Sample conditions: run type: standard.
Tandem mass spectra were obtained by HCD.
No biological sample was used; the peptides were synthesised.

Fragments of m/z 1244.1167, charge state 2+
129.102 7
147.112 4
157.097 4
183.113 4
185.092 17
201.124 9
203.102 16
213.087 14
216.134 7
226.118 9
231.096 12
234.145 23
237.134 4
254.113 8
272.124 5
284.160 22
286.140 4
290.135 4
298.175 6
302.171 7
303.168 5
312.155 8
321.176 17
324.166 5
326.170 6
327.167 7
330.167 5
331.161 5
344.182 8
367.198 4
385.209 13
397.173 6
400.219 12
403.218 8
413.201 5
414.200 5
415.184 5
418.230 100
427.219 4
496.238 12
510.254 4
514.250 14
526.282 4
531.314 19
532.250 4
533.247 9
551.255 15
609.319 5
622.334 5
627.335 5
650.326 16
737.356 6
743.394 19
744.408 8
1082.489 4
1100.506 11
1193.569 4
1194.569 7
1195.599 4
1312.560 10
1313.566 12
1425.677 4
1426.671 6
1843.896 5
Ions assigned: 147.112 (y(1) +K), 234.145 (y(2) +S), 321.176 (y(3) +S), 418.230 (y(4) +P), 531.314 (y(5) +I), 743.394 (y(7) +PD), 1193.569 (y(11)), 203.102 (b(2) +TT), 302.171 (b(3) +V), 403.218 (b(4) +T), 1195.599 (b(11)), 129.102 (y(1)-18), 216.134 (y(2)-18), 303.168 (y(3)-18), 400.219 (y(4)-18), 185.092 (b(2)-18), 284.160 (b(3)-18), 385.209 (b(4)-18), 514.250 (b(5)-18), 627.335 (b(6)-18), 183.113 (TV-18 internal), 201.124 (TV internal), 213.087 (PD internal), 226.118 (PQ internal), 231.096 (TE internal), 237.134 (HV internal), 254.113 (PSS-18 internal), 272.124 (PSS internal), 298.175 (IPS internal), 312.155 (VTE-18 internal), 324.166 (SHV internal), 326.170 (PDI internal), 327.167 (PQT internal), 330.167 (VTE internal), 344.182 (TEL internal), 413.201 (DIPS internal), 414.200 (PQTS internal), 510.254 (PDIPS internal), 551.255 (PQTSH internal), 650.326 (PQTSHV internal)
Best match: TTVTELPQTSHVSFSEPDIPSSK - near certain
Mods: none
Formula: C108H171N27O40
Calculated mass: 2486.2177 Da
Bonds covered: 11 of 22
Measured neutral mass: 2486.219 Da
Order taken from the database: E5-H11, S13-E16, P17-D18